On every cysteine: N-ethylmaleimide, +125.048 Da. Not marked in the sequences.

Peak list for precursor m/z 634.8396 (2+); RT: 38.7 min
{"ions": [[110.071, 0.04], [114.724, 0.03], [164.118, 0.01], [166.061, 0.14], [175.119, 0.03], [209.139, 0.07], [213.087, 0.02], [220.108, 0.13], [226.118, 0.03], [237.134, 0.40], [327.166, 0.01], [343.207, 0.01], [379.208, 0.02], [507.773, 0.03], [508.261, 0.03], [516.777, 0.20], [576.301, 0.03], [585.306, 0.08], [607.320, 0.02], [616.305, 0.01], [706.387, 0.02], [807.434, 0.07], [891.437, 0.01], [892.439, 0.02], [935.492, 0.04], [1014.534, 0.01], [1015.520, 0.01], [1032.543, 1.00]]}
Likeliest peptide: VHPQTVVEGFR (0.99)
Theoretical neutral mass: 1267.6673 Da
Mass error: -2.1 ppm
Explained intensity: 84%
Bond coverage: 8 of 10
Residues whose order the peaks leave open: V7-E8, G9-F10
Fragment ions: 110.071 [immonium H]; 175.119 [y1+]; 209.139 [a2+]; 226.118 [int(PQ)]; 237.134 [b2+]; 327.166 [int(PQT)]; 379.208 [y3+]; 507.773 [y9-H2O++]; 516.777 [y9++]; 576.301 [y10-H2O++]; 585.306 [y10++]; 607.320 [y5+]; 706.387 [y6+]; 807.434 [y7+]; 935.492 [y8+]; 1014.534 [y9-H2O+]; 1015.520 [y9-NH3+]; 1032.543 [y9+]

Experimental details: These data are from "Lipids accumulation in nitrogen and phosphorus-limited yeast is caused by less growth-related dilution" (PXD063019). Organisms in this study: Yarrowia lipolytica and Rhodotorula toruloides. Experimental condition: strain: IFO0880; material: cells; method: label-free data-dependent acquisition, Orbitrap Fusion Lumos. Digest: trypsin. Fragmented by HCD.